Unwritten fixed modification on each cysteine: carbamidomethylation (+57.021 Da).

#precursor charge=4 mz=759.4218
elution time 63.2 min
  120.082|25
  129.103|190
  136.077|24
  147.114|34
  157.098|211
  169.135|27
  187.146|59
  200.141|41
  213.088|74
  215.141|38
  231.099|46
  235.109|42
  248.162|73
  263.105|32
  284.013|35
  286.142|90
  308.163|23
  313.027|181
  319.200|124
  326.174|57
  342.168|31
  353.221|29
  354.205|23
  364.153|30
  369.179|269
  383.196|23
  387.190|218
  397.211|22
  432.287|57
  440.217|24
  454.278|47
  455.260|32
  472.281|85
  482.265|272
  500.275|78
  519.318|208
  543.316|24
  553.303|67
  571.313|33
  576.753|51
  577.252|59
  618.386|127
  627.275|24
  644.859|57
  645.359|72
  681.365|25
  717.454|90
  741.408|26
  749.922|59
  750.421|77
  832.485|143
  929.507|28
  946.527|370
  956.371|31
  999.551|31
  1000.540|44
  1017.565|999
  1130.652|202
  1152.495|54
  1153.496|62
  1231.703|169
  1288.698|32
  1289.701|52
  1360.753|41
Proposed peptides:
* (+43.01)-AGLITPIVFNAHIKGVETIANDVVSLATK (confidence 90%)
Precursor mass error: -9.3 ppm
Cleavages seen: 13 of 28
Source protein: Dihydrolipoyllysine-residue acetyltransferase component of pyruvate dehydrogenase complex, mitochondrial (DLAT, P10515)
Taxon: Homo sapiens
Measured neutral mass: 3033.658 Da
Fragment matches: 147.114 y1, 248.162 y2, 319.200 y3, 432.287 y4, 519.318 y5, 618.386 y6, 717.454 y7, 832.485 y8, 946.527 y9, 1017.565 y10, 1130.652 y11, 1231.703 y12, 1360.753 y13, 129.103 y1-18, 929.507 y9-17, 999.551 y10-18, 1000.540 y10-17, 749.922 y15-18^2, 157.098 internal GV, 187.146 internal IT-28, 213.088 internal ET-18, 215.141 internal IT, 231.099 internal ET, 286.142 internal GVE, 387.190 internal GVET, 120.082 immonium F, 750.421 y15-18^2 iso1

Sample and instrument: The sample was taken from Homo sapiens. Fragmentation was done with HCD.